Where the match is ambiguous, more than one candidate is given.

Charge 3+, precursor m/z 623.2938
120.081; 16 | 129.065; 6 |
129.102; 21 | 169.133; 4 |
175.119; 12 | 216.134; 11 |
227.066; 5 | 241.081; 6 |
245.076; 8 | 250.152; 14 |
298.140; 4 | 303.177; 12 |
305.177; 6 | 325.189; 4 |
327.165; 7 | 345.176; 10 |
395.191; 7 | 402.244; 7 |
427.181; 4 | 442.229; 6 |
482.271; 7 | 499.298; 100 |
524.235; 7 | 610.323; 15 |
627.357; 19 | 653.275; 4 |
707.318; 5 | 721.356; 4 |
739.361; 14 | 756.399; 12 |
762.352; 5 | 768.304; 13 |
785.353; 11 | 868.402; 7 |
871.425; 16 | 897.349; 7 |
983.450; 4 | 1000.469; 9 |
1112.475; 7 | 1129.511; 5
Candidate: SKEPPAEEEDEQPVQR (99%)
Mods: none | Calculated mass: 1866.8595 Da | Precursor error: +0.0 ppm | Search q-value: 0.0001 | Observed mass: 1866.860 Da
Assigned peaks: 175.119: y1; 216.134: b2; 227.066: int. ED-H2O; 245.076: int. ED; 250.152: y4++; 298.140: int. PAE; 303.177: y2; 325.189: int. QPV; 327.165: b3-H2O; 345.176: b3; 395.191: int. EPPA; 402.244: y3; 427.181: int. PAEE; 442.229: b4; 482.271: y4-NH3; 499.298: y4; 524.235: int. PPAEE; 610.323: b6; 627.357: y5; 653.275: int. PPAEEE; 721.356: b7-H2O; 739.361: b7; 756.399: y6; 762.352: y13++; 868.402: b8; 871.425: y7; 983.450: y8-NH3; 1000.469: y8; 1112.475: b10; 1129.511: y9

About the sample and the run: This one is from Marchantia polymorpha. Enzyme: trypsin. Which instrument and fragmentation? Orbitrap Exploris 480 and HCD.